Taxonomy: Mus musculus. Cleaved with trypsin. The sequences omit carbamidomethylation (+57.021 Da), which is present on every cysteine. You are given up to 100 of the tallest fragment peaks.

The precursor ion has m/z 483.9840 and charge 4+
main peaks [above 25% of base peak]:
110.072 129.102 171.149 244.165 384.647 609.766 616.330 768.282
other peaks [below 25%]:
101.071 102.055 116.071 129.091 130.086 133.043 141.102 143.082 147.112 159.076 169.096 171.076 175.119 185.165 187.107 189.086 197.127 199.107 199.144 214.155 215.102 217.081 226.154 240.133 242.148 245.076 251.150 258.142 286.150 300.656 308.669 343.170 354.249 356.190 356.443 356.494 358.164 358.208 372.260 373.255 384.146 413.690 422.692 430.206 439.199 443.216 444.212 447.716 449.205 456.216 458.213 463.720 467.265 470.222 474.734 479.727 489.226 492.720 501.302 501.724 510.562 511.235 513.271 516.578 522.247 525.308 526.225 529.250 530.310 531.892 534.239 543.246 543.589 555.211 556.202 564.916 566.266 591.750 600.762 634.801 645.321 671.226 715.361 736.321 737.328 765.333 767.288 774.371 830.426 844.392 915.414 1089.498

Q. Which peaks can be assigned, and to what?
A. 147.11 (y1+), 244.17 (y2+), 372.26 (y3+), 501.30 (y4+), 251.15 (y4++), 616.33 (y5+), 308.67 (y5++), 358.21 (y6++), 830.43 (y7+), 286.15 (b2+), 343.17 (b3+), 300.66 (b5++), 844.39 (b7+), 422.69 (b7++), 915.41 (b8+), 458.21 (b8++), 501.72 (b9++), 609.77 (b11++), 129.10 (y1-H2O+), 130.09 (y1-NH3+), 226.15 (y2-H2O+), 354.25 (y3-H2O+), 242.15 (y4-H2O++), 413.69 (b7-H2O++), 449.21 (b8-H2O++), 492.72 (b9-H2O++), 543.25 (b10-H2O++), 600.76 (b11-H2O++), 479.73 (prec-NH3++++), 470.22 (internal DEKP), 102.06 (imm. E)

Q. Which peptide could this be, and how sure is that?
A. REGKEDEASTDVDEKPK
Match confidence: 99%
Other possibilities: none close